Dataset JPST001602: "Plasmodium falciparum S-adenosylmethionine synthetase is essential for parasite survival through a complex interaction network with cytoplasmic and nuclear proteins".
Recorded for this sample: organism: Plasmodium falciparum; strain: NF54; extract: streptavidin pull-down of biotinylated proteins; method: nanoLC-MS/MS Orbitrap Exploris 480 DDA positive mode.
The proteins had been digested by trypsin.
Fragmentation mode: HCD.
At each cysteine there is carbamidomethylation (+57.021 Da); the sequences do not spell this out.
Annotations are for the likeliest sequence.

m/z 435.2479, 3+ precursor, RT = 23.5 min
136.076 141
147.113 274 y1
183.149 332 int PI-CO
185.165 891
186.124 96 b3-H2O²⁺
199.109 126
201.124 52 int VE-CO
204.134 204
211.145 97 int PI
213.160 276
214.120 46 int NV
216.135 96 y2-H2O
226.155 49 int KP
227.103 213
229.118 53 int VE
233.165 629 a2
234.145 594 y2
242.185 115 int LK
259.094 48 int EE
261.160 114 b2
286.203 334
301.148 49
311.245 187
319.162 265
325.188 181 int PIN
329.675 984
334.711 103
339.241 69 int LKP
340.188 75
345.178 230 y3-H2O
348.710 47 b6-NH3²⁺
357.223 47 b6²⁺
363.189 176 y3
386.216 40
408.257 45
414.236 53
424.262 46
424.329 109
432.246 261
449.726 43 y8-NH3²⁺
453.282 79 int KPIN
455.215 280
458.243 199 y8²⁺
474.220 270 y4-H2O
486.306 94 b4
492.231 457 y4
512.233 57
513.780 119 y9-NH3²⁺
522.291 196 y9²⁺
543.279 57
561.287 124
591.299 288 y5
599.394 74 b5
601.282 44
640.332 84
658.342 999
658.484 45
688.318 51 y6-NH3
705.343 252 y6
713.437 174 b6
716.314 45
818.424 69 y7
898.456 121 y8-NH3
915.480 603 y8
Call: FLKPINVEESK
Reliability: near certain
Mods: none | Elemental formula: C60H98N14O18 | Theoretical neutral mass: 1302.7184 Da | Error: +2.7 ppm | Cleavages seen: 9 of 10 | Precursor neutral mass: 1302.722 Da